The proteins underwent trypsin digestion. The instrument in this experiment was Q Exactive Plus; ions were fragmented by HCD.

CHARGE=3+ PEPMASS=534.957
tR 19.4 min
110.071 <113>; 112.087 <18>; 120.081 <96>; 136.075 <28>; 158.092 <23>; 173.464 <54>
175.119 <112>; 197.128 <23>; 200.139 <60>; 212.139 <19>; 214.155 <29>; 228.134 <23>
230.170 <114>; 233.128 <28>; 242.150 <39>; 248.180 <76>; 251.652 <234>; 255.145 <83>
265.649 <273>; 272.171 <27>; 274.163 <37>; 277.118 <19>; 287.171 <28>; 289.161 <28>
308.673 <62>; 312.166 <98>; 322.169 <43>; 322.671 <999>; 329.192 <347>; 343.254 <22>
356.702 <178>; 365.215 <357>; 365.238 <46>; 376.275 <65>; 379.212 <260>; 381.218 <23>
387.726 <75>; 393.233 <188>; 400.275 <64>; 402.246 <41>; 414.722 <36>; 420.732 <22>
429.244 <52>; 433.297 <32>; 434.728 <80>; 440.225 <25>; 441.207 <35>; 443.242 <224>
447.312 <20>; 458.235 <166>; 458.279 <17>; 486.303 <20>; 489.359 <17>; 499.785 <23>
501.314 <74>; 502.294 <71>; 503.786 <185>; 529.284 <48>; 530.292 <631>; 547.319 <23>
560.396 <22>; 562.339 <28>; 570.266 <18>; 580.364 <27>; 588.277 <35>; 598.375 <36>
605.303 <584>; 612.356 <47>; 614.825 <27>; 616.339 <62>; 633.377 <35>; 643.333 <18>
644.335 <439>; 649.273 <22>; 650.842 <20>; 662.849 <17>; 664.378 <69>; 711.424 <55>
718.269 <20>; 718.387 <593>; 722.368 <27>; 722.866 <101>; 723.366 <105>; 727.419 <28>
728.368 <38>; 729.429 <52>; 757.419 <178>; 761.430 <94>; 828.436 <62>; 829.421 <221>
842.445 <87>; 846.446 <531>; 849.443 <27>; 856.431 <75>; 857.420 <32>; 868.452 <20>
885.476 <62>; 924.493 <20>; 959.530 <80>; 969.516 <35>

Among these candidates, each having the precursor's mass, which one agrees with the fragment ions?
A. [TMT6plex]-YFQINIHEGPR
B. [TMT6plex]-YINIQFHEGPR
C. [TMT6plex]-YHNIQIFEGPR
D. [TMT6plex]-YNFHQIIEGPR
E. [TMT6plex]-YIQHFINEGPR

[TMT6plex]-YHNIQIFEGPR, option C.

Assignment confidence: 99%
What each peak is: b3++ = 322.671 | b2 = 530.292 | y6 = 718.387 | y5 = 605.303 | y7 = 846.446 | b3 = 644.335 | y3 = 329.192 | b2++ = 265.649 | b4++ = 379.212 | b5++ = 443.242 | y7-NH3 = 829.421 | b1 = 393.233 | b4 = 757.419 | y4 = 458.235 | intact tag = 230.170 | H immonium = 110.071 | y1 = 175.119 | y3-NH3 = 312.166 | F immonium = 120.081 | y2-NH3 = 255.145 | y8 = 959.530 | b5-NH3++ = 434.728 | a2 = 502.294 | y7-H2O = 828.436 | b5 = 885.476 | a3 = 616.339 | int. NI-CO = 200.139 | precursor-NH3+++ = 529.284 | a1 = 365.238 | int. IQ = 242.150 | y7-H2O++ = 414.722 | y4-NH3 = 441.207 | y5-NH3 = 588.277 | int. IQ-CO = 214.155 | Y immonium = 136.075 | y2 = 272.171 | y4-H2O = 440.225 | y1-NH3 = 158.092 | int. NI = 228.134 | b6++ = 499.785 | b5-NH3 = 868.452 | int. FE = 277.118 | R-NH3 immonium = 112.087